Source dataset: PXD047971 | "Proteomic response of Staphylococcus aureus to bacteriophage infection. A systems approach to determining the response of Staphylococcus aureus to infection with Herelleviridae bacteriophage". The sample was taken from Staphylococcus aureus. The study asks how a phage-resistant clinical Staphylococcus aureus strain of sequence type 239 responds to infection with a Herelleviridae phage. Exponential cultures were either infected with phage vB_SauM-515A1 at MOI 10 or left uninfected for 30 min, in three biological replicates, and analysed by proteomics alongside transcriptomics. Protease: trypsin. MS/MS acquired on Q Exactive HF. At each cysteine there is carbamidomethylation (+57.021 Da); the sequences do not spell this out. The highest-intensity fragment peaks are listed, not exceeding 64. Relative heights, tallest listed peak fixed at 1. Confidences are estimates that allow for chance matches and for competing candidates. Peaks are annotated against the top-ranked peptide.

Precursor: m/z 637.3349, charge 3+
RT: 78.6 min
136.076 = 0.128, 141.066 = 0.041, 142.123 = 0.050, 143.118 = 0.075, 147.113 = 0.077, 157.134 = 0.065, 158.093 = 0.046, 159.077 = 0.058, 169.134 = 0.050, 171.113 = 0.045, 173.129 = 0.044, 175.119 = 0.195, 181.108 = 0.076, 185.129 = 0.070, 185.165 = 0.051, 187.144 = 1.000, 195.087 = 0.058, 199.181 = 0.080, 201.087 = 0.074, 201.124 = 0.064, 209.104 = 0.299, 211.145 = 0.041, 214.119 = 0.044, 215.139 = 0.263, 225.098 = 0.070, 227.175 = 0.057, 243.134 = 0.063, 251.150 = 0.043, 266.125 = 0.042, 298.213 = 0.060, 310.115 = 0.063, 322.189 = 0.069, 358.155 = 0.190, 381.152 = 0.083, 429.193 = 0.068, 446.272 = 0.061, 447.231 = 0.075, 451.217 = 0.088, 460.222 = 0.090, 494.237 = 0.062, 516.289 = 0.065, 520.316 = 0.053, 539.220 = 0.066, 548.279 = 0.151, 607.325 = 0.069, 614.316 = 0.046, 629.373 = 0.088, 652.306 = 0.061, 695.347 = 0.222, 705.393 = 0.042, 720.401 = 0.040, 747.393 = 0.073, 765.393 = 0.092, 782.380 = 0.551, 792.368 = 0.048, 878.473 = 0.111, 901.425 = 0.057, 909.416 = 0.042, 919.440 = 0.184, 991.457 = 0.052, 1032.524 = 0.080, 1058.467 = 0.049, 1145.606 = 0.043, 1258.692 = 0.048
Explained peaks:
mz,ion
141.07,b(2)-H2O
158.09,y(1)-NH3
159.08,b(2)
175.12,y(1)
266.13,int. GHA
298.21,int. AIL
310.12,int. N[Deamidated]GH
322.19,int. HAI
381.15,int. N[Deamidated]GHA
447.23,y(4)
451.22,y(8)-H2O++
460.22,y(8)++
539.22,b(6)
548.28,y(5)
652.31,b(7)
695.35,y(6)
765.39,b(8)
782.38,y(7)
878.47,b(9)
901.43,y(8)-H2O
919.44,y(8)
1032.52,y(9)
1145.61,y(10)
1258.69,y(11)
Candidate: GTN[Deamidated]GHAILLLHSFTGTNR (90%)
Mods: deamidation on N3
Elemental formula: C83H132N26O26
Calculated monoisotopic mass: 1908.9806 Da
Error: +1.2 ppm
Intensity explained: 40%
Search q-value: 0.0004